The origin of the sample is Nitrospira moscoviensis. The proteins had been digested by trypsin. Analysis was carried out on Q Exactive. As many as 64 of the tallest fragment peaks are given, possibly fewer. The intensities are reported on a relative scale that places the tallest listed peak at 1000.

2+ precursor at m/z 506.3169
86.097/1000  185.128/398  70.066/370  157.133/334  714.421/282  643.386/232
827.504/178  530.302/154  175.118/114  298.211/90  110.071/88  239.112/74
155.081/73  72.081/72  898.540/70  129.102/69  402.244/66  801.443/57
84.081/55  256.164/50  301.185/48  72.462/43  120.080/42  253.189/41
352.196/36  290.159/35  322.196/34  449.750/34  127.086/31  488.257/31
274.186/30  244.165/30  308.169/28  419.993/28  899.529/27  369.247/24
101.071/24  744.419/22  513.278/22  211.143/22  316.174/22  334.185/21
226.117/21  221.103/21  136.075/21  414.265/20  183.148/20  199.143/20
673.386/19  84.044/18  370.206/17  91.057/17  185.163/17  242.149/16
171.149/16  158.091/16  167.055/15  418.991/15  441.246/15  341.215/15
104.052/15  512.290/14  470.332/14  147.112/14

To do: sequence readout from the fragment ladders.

The precursor ion at m/z 506.3169 carries charge 2+, so its neutral mass is 1010.619 Da.

From the C-terminus, the y series, with water plus one proton (19.018) as its origin:
y1 175.118: +156.100 = R
y2 274.186: +99.068 = V
y3 402.244: +128.058 = Q
y4 530.302: +128.058 = Q
y5 643.386: +113.084 = L/I
y6 714.421: +71.035 = A
y7 827.504: +113.083 = L/I
y8 898.540: +71.036 = A
From the end of the y ladder to the whole peptide (MH+): 113.09 = L/I

The b ladder begins at 1.007 (a proton) and is read from the N-terminus:
b2 185.128: +184.121 = possibly A + L/I
b3 298.211: +113.083 = L/I
b4 369.247: +71.036 = A

The matching sequence is LALALQQVR, which has a calculated mass of 1010.624 Da. The masses do not tell L from I, so that choice is not read from the ladders.

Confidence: 99%
Assigned peaks: y1 = 175.118; y2 = 274.186; y3 = 402.244; y4 = 530.302; y5 = 643.386; y5^2 = 322.196; y6 = 714.421; y7 = 827.504; y8 = 898.540; b2 = 185.128; b3 = 298.211; b4 = 369.247; y1-NH3 = 158.091; y4-H2O = 512.290; y4-NH3 = 513.278; a2 = 157.133; int LQ = 242.149; int ALA = 256.164; int LQQ = 370.206; int ALQQ = 441.246; imm(V) = 72.081; imm(Q-NH3) = 84.044; imm(L/I) = 86.097; imm(Q) = 101.071